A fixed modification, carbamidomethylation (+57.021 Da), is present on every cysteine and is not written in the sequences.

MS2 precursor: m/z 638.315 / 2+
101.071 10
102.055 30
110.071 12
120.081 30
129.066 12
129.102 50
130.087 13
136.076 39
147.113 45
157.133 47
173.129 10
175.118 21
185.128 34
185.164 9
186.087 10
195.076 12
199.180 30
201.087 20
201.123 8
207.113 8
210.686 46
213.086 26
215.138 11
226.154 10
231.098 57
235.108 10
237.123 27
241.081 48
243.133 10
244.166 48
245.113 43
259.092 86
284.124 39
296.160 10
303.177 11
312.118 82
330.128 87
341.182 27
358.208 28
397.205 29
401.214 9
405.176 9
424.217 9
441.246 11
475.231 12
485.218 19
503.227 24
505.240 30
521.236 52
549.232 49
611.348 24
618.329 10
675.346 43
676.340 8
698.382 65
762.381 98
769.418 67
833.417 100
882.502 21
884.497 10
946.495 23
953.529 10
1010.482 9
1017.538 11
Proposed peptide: EEALASGLM(+15.99)NPK [99%]
Modifications: oxidation on M9; Calculated mass: 1274.6177 Da; Share of listed intensity explained: 65%; Observed mass: 1274.615 Da; Order taken from the database: none
Fragment annotation:
- 833.417: y8
- 762.381: y7
- 330.128: b3
- 259.092: b2
- 312.118: b3-H2O
- 769.418: y8-CH4SO
- 698.382: y7-CH4SO
- 231.098: a2
- 129.102: y1-H2O
- 241.081: b2-H2O
- 244.166: y2
- 157.133: internal-AL-CO
- 147.113: y1
- 675.346: y6
- 185.128: internal-AL
- 102.055: a1
- 505.240: y4
- 358.208: y3
- 341.182: y3-NH3
- 611.348: y6-CH4SO
- 946.495: y9
- 882.502: y9-CH4SO
- 201.087: internal-EA
- 130.087: y1-NH3
- 1017.538: y10
- 441.246: y4-CH4SO
- 618.329: y5
- 226.154: y2-H2O
- 953.529: y10-CH4SO
- 405.176: internal-SGLM(+15.99)
- 676.340: y6 isotope

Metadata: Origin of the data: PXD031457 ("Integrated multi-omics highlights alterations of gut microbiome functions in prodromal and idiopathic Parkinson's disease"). Recorded for this sample: organism: human gut metagenome; material: feces. Proteins were digested with trypsin. The experiment used Q Exactive HF as its mass spectrometer.